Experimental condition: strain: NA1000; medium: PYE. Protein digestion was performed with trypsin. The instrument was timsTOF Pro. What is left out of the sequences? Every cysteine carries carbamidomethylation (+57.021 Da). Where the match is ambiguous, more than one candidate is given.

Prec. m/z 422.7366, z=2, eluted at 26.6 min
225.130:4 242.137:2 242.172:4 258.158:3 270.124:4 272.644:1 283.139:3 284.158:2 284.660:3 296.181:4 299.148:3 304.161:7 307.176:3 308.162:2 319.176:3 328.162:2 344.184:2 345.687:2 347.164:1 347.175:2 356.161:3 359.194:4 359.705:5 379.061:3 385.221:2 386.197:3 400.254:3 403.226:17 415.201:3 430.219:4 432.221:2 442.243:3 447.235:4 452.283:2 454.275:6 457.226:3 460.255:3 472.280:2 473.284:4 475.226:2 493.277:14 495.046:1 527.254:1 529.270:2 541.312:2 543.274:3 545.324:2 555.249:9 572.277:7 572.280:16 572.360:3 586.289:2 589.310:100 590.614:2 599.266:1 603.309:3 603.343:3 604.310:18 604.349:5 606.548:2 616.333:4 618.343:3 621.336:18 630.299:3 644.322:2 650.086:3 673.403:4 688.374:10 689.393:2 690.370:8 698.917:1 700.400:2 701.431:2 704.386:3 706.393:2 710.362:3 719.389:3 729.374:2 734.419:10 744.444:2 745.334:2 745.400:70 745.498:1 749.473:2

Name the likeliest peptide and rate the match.
VGVWVER
Confidence: 0.99

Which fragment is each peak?
y2 +ER: 304.161
y3 +V: 403.226
y4 +W: 589.310
y5 +V: 688.374
y6 +G: 745.400
b4: 442.243
b5 +V: 541.312
y3-H2O: 385.221
y3-NH3: 386.197
y4-NH3: 572.280

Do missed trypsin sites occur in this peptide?
None present.

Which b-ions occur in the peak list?
b4 and b5.